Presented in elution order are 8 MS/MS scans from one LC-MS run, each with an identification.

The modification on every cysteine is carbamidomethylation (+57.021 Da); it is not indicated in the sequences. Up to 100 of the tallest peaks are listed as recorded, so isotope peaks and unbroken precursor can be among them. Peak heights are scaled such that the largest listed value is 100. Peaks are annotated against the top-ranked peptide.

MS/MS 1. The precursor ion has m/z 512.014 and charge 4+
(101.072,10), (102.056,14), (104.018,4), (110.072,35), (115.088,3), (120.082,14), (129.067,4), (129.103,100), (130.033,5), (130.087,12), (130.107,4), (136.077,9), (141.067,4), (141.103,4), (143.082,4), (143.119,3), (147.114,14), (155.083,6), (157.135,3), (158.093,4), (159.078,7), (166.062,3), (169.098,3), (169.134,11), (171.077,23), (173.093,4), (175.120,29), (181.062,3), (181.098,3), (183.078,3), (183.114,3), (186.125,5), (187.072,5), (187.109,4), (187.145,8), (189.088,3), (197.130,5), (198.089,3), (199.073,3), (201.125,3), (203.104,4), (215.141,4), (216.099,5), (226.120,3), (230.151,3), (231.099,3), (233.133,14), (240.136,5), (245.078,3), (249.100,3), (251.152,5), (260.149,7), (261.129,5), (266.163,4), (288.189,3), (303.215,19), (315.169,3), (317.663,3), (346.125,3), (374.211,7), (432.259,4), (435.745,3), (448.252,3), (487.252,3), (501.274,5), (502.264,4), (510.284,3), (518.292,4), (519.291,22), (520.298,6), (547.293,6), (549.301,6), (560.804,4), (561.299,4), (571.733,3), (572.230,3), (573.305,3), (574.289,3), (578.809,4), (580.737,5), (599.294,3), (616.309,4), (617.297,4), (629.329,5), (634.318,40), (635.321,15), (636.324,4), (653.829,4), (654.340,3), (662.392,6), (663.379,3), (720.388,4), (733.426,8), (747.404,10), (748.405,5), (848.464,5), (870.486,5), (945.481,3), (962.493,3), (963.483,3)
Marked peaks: 175.120 -> y1, 303.215 -> y2, 432.259 -> y3, 519.291 -> y4, 260.149 -> y4^2, 634.318 -> y5, 317.663 -> y5^2, 747.404 -> y6, 962.493 -> y8, 261.129 -> b2, 374.211 -> b3, 158.093 -> y1-NH3, 502.264 -> y4-NH3, 616.309 -> y5-H2O, 617.297 -> y5-NH3, 197.130 -> b2-CH4SO, 233.133 -> a2, 315.169 -> int VNT, 346.125 -> int TED, 102.056 -> immonium E, 110.072 -> immonium H, 520.298 -> y4+i, 635.321 -> y5+i, 636.324 -> y5+2i, 748.405 -> y6+i
Proposed peptide: M(+15.99)LIHKTEDVNTLDSEKR [very strong]
Theoretical neutral mass: 2044.0259 Da
Protein match: Serine/threonine-protein phosphatase 6 regulatory ankyrin repeat subunit B (ANKRD44, Q8N8A2)
Order not fixed by the main ion series: M1-L2, H4-V9, N10-T11

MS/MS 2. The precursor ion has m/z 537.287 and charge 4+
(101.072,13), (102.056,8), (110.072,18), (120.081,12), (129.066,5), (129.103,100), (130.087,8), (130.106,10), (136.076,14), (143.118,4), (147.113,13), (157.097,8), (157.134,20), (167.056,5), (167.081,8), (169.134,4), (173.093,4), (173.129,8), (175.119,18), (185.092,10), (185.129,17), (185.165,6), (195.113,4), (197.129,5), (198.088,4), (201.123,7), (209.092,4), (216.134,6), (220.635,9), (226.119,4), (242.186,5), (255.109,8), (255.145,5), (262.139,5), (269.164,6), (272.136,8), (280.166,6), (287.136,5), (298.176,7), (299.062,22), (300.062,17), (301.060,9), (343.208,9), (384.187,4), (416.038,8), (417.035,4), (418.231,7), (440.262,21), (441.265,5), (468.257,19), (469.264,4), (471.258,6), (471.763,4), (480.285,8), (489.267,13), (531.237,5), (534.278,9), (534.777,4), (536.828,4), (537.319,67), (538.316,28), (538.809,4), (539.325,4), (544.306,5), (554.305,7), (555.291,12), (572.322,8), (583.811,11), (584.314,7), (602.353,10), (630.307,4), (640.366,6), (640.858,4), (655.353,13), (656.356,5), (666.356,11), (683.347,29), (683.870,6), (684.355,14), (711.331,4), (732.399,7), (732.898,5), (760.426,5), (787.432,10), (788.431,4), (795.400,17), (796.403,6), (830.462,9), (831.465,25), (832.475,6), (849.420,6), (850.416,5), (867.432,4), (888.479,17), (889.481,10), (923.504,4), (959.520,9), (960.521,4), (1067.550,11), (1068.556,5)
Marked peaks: 175.119 -> y1, 343.208 -> y3, 440.262 -> y4, 220.635 -> y4^2, 269.164 -> y5^2, 666.356 -> y6, 795.400 -> y7, 923.504 -> y8, 1067.550 -> y10, 534.278 -> y10^2, 583.811 -> y11^2, 683.870 -> y13^2, 732.399 -> y14^2, 272.136 -> b2, 468.257 -> b4, 555.291 -> b5, 683.347 -> b6, 867.432 -> b8, 255.109 -> b2-NH3, 226.119 -> b4-NH3^2, 849.420 -> b8-H2O, 655.353 -> a6, 280.166 -> int PSL-H2O, 298.176 -> int PSL, 101.072 -> immonium Q, 102.056 -> immonium E, 441.265 -> y4+i, 469.264 -> b4+i, 534.777 -> y10^2+i, 584.314 -> y11^2+i, 656.356 -> a6+i, 684.355 -> b6+i, 732.898 -> y14^2+i, 796.403 -> y7+i, 850.416 -> b8-H2O+i, 1068.556 -> y10+i
Proposed peptide: DRPVSQPSLVGSKEEPPPAR [very strong]
Theoretical neutral mass: 2145.1178 Da
Protein match: Serine/threonine-protein kinase WNK1 (WNK1, Q9H4A3)
Order not fixed by the main ion series: D1-R2, P3-V4, G11-S12, P18-A19

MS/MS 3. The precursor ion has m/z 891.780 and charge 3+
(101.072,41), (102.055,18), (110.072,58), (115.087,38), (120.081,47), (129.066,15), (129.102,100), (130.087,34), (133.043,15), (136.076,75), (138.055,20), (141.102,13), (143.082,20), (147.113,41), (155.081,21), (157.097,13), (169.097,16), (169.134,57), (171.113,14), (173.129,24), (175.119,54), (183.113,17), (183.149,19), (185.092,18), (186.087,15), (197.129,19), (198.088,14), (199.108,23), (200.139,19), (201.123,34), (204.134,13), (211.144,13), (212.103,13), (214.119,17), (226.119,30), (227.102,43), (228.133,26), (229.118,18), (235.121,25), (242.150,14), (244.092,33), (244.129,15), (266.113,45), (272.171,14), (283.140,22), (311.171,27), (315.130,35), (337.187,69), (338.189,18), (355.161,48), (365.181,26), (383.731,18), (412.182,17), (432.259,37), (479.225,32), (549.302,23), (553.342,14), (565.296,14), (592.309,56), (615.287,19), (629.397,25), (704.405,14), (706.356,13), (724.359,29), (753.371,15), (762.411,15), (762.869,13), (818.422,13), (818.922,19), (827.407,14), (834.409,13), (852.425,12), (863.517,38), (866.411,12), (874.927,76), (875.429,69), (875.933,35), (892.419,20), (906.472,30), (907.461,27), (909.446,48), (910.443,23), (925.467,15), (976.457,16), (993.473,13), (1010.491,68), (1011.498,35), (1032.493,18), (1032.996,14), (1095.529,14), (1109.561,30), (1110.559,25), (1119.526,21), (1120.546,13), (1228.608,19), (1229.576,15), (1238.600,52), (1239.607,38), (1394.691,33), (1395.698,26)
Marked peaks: 147.113 -> y1, 432.259 -> y3, 724.359 -> y5, 852.425 -> y6, 909.446 -> y7, 1010.491 -> y8, 1109.561 -> y9, 1238.600 -> y10, 1394.691 -> y12, 874.927 -> y15^2, 1032.493 -> y18^2, 186.087 -> b2, 283.140 -> b3, 129.102 -> y1-H2O, 130.087 -> y1-NH3, 706.356 -> y5-H2O, 834.409 -> y6-H2O, 993.473 -> y8-NH3, 753.371 -> y13-NH3^2, 866.411 -> y15-NH3^2, 266.113 -> b3-NH3, 365.181 -> b4-NH3, 479.225 -> b5-NH3, 592.309 -> b6-NH3, 704.405 -> b7-H2O, 906.472 -> b9-H2O, 907.461 -> b9-NH3, 101.072 -> a1, 311.171 -> int PVN, 315.130 -> int EQG, 355.161 -> int PEQ, 412.182 -> int PEQG, 102.055 -> immonium E, 136.076 -> immonium Y, 875.429 -> y15^2+i, 875.933 -> y15^2+2i, 910.443 -> y7+i, 1011.498 -> y8+i, 1032.996 -> y18^2+i, 1110.559 -> y9+i, 1239.607 -> y10+i, 1395.698 -> y12+i
Proposed peptide: QGPVNLLSDPEQGVEVTGQYEREK with an M+1 precursor [strong]
Theoretical neutral mass: 2671.3089 Da
Protein match: Inter-alpha-trypsin inhibitor heavy chain H4 (ITIH4, Q14624)
Order not fixed by the main ion series: Q1-G2, V4-L6, L7-D9, P10-Q12, G13-V14, Y20-E21, R22-E23

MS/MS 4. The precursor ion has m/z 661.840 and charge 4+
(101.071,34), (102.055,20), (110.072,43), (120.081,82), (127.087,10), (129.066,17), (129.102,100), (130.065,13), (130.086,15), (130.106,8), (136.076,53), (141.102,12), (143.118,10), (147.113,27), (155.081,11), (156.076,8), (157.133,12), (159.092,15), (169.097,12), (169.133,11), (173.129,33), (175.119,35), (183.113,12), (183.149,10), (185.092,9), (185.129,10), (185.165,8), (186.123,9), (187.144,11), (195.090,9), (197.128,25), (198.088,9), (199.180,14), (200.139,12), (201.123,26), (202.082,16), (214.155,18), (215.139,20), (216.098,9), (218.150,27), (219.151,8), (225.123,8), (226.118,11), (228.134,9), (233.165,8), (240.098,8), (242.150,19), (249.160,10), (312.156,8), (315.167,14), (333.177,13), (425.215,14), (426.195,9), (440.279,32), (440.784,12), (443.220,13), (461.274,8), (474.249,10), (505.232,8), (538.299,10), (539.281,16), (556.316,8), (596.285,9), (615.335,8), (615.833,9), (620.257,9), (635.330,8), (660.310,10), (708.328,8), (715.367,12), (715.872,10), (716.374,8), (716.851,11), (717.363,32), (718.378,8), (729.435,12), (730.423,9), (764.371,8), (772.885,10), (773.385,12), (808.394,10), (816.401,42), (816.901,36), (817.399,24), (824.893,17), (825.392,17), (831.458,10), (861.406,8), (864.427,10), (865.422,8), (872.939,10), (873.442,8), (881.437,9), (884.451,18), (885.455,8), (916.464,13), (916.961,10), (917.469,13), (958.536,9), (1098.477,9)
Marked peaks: 147.113 -> y1, 218.150 -> y2, 333.177 -> y3, 461.274 -> y4, 615.335 -> y11^2, 715.367 -> y13^2, 772.885 -> y14^2, 816.401 -> y15^2, 872.939 -> y16^2, 916.464 -> y17^2, 242.150 -> b2, 443.220 -> b4, 556.316 -> b5, 129.102 -> y1-H2O, 130.086 -> y1-NH3, 200.139 -> y2-H2O, 201.123 -> y2-NH3, 315.167 -> y3-H2O, 764.371 -> y14-NH3^2, 864.427 -> y16-NH3^2, 225.123 -> b2-NH3, 312.156 -> b3-NH3, 425.215 -> b4-H2O, 426.195 -> b4-NH3, 538.299 -> b5-H2O, 539.281 -> b5-NH3, 881.437 -> b8-H2O, 101.071 -> a1, 214.155 -> a2, 102.055 -> immonium E, 130.106 -> y1-H2O+i, 219.151 -> y2+i, 615.833 -> y11^2+i, 715.872 -> y13^2+i, 716.374 -> y13^2+2i, 773.385 -> y14^2+i, 816.901 -> y15^2+i, 817.399 -> y15^2+2i, 873.442 -> y16^2+i, 916.961 -> y17^2+i, 917.469 -> y17^2+2i
Proposed peptide: QISNLQQSISDAEQRGENALKDAK with an M+1 precursor [strong]
Theoretical neutral mass: 2642.3260 Da
Protein match: Keratin, type II cytoskeletal 1 (KRT1, P04264)
Order not fixed by the main ion series: Q1-I2, S3-N4, A12-E13, Q14-L20

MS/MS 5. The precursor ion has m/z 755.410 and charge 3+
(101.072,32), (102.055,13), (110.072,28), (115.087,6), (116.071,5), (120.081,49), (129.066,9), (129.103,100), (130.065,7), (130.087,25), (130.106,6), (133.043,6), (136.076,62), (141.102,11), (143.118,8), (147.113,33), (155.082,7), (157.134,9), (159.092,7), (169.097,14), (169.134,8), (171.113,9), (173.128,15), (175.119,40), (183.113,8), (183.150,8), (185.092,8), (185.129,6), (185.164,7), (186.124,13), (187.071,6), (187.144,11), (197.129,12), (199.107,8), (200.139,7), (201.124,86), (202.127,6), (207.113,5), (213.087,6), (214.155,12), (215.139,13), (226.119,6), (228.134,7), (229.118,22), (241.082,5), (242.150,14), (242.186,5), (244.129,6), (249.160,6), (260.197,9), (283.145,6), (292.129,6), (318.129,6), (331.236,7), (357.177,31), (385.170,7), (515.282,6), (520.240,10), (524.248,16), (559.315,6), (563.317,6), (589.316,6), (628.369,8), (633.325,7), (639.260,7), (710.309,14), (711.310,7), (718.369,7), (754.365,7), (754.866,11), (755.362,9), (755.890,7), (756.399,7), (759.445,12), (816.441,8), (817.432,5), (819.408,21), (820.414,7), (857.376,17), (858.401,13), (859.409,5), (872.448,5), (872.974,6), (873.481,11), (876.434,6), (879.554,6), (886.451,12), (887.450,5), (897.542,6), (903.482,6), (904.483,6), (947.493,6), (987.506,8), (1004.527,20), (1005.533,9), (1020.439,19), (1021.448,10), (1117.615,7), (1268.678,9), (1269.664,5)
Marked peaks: 147.113 -> y1, 260.197 -> y2, 331.236 -> y3, 589.316 -> y5, 718.369 -> y6, 819.408 -> y7, 947.493 -> y8, 1004.527 -> y9, 1117.615 -> y10, 559.315 -> y10^2, 816.441 -> y15^2, 872.974 -> y16^2, 229.118 -> b2, 357.177 -> b3, 520.240 -> b4, 633.325 -> b5, 876.434 -> b7, 129.103 -> y1-H2O, 130.087 -> y1-NH3, 242.186 -> y2-H2O, 987.506 -> y9-NH3, 201.124 -> a2, 242.150 -> int ALG, 101.072 -> immonium Q, 102.055 -> immonium E, 136.076 -> immonium Y, 130.106 -> y1-H2O+i, 202.127 -> a2+i, 820.414 -> y7+i, 873.481 -> y16^2+i, 1005.533 -> y9+i
Proposed peptide: DIQYLKDSLALGKTEEEALK [strong]
Theoretical neutral mass: 2263.1947 Da
Protein match: Phosphatidylinositol 4,5-bisphosphate 3-kinase catalytic subunit delta isoform (PIK3CD, O00329)
Order not fixed by the main ion series: D1-I2, K6-D7, S8-A10

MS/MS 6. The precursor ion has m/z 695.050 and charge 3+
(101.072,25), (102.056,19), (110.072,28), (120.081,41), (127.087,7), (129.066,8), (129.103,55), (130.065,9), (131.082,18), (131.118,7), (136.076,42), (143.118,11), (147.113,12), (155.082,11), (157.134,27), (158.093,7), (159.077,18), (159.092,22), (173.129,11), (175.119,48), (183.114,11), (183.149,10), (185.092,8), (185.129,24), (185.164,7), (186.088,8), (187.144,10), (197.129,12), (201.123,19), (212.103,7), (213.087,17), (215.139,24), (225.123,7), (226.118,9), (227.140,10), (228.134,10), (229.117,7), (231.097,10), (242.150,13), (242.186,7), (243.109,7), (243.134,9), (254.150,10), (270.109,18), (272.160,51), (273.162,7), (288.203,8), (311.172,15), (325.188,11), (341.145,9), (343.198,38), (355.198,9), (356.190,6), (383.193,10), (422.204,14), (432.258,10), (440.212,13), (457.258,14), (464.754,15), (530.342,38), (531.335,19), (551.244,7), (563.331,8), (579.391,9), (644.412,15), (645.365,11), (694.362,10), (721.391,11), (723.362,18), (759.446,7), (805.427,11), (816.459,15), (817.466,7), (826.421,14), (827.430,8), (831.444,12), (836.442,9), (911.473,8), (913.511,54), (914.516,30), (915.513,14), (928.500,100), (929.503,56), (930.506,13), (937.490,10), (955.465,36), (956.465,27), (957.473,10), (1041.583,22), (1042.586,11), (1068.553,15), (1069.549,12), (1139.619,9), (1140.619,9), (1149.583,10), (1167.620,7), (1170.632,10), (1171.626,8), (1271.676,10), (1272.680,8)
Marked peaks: 175.119 -> y1, 530.342 -> y5, 645.365 -> y6, 831.444 -> y7, 928.500 -> y8, 464.754 -> y8^2, 1041.583 -> y9, 1170.632 -> y10, 1271.676 -> y11, 721.391 -> y13^2, 159.077 -> b2, 272.160 -> b3, 343.198 -> b4, 158.093 -> y1-NH3, 911.473 -> y8-NH3, 805.427 -> y15-NH3^2, 254.150 -> b3-H2O, 325.188 -> b4-H2O, 131.082 -> a2, 228.134 -> int GGL, 243.109 -> int QGG, 101.072 -> immonium Q, 102.056 -> immonium E, 159.092 -> immonium W, 273.162 -> b3+i, 929.503 -> y8+i, 930.506 -> y8+2i, 1042.586 -> y9+i, 1171.626 -> y10+i, 1272.680 -> y11+i
Proposed peptide: SAIAIQGGLTELPWDGGLKR with an M+1 precursor [strong]
Theoretical neutral mass: 2081.1269 Da
Protein match: Glycerol-3-phosphate acyltransferase 3 (GPAT3, Q53EU6)
Order not fixed by the main ion series: S1-A2, I5-G7, G8-L9, G16-K19

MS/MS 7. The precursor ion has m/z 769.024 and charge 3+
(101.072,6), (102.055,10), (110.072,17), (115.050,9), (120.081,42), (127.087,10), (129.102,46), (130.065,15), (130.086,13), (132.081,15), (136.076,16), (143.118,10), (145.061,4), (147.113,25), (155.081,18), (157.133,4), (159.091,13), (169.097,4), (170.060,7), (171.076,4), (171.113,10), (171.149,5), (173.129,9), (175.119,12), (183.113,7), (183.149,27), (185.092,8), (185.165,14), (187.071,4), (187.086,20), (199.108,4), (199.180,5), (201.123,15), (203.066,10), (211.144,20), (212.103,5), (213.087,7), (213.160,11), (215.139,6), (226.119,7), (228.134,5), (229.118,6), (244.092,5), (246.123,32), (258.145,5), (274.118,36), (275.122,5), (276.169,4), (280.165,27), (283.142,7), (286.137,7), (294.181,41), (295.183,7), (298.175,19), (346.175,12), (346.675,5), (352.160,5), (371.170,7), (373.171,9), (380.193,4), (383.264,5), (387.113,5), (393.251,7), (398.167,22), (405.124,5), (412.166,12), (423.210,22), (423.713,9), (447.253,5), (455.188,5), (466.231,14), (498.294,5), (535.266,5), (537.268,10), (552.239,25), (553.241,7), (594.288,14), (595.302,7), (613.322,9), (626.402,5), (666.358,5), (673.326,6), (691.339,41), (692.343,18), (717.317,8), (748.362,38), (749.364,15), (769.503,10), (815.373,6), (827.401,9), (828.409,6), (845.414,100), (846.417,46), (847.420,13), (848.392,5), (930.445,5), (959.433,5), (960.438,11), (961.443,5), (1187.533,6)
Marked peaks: 147.113 -> y1, 294.181 -> y2, 466.231 -> y4, 537.268 -> y5, 594.288 -> y6, 691.339 -> y7, 346.175 -> y7^2, 748.362 -> y8, 845.414 -> y9, 423.210 -> y9^2, 960.438 -> y10, 274.118 -> b2, 371.170 -> b3, 129.102 -> y1-H2O, 130.086 -> y1-NH3, 276.169 -> y2-H2O, 673.326 -> y7-H2O, 827.401 -> y9-H2O, 959.433 -> y20-NH3^2, 666.358 -> b6-H2O, 246.123 -> a2, 127.087 -> int PG-CO, 143.118 -> int GL-CO, 145.061 -> int SG, 155.081 -> int PG, 171.113 -> int GL, 173.129 -> int LS-CO, 183.113 -> int LS-H2O, 183.149 -> int PL-CO, 185.092 -> int DP-CO, 201.123 -> int LS, 203.066 -> int SD, 211.144 -> int PL, 212.103 -> int GPG, 213.087 -> int DP, 226.119 -> int PGA, 229.118 -> int LD, 244.092 -> int AGD, 258.145 -> int SGL, 280.165 -> int PLS-H2O, 283.142 -> int GPGA, 286.137 -> int GLD, 298.175 -> int PLS, 373.171 -> int DSGL, 380.193 -> int PGPGA, 398.167 -> int PGAGD, 405.124 -> int SDSD, 498.294 -> int PLSIS, 613.322 -> int PLSISD, 120.081 -> immonium F, 159.091 -> immonium W, 275.122 -> b2+i, 295.183 -> y2+i, 346.675 -> y7^2+i, 423.713 -> y9^2+i, 692.343 -> y7+i, 749.364 -> y8+i, 828.409 -> y9-H2O+i, 846.417 -> y9+i, 847.420 -> y9+2i, 961.443 -> y10+i
Proposed peptide: SWPLSISDSDSGLDPGPGAGDFK [very strong]
Theoretical neutral mass: 2304.0546 Da
Protein match: Rho GTPase-activating protein 45 (ARHGAP45, Q92619)
Order not fixed by the main ion series: S1-W2, L4-L13, G20-D21

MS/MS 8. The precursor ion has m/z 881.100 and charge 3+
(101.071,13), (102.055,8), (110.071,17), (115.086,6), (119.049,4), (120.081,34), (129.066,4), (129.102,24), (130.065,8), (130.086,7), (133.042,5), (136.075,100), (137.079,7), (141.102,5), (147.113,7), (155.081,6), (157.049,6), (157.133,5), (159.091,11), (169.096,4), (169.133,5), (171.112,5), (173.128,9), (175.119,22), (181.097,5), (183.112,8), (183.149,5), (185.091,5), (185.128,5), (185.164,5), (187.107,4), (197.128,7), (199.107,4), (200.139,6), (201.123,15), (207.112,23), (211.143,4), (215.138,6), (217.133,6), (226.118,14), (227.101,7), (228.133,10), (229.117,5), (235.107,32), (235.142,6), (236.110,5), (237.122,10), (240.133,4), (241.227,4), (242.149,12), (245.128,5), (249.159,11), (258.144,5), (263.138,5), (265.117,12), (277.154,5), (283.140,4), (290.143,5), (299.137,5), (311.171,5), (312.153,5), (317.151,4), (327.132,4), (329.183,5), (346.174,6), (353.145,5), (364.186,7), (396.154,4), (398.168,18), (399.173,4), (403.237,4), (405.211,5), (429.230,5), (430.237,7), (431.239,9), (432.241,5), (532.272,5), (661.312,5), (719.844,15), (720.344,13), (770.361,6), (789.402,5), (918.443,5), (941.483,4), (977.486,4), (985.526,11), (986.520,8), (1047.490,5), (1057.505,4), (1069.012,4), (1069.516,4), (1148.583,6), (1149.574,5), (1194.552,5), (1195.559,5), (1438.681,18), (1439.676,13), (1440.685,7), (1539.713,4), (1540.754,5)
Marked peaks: 175.119 -> y1, 290.143 -> y2, 532.272 -> y4, 661.312 -> y5, 789.402 -> y6, 918.443 -> y7, 1047.490 -> y8, 1194.552 -> y9, 1438.681 -> y11, 719.844 -> y11^2, 1539.713 -> y12, 770.361 -> y12^2, 235.107 -> b2, 398.168 -> b3, 207.112 -> a2, 346.174 -> int TPF, 364.186 -> int VTY, 405.211 -> int YIQ, 101.071 -> immonium Q, 102.055 -> immonium E, 120.081 -> immonium F, 136.075 -> immonium Y, 137.079 -> immonium Y+i, 236.110 -> b2+i, 399.173 -> b3+i, 720.344 -> y11^2+i, 1195.559 -> y9+i, 1439.676 -> y11+i, 1440.685 -> y11+2i
Proposed peptide: YAYIQVTYVTPFFEEKEIEDR with an M+1 precursor [strong]
Theoretical neutral mass: 2639.2795 Da
Protein match: Dedicator of cytokinesis protein 10 (DOCK10, Q96BY6)
Order not fixed by the main ion series: Y1-A2, I4-V9, P11-F12, I18-E19

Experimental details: Organism of origin: Homo sapiens. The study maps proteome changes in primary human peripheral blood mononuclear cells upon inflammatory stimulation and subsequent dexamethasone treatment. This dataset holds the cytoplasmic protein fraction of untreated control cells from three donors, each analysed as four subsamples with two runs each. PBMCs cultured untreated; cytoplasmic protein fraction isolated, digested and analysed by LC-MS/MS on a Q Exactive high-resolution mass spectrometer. The proteins underwent trypsin digestion. Fragmentation method: HCD.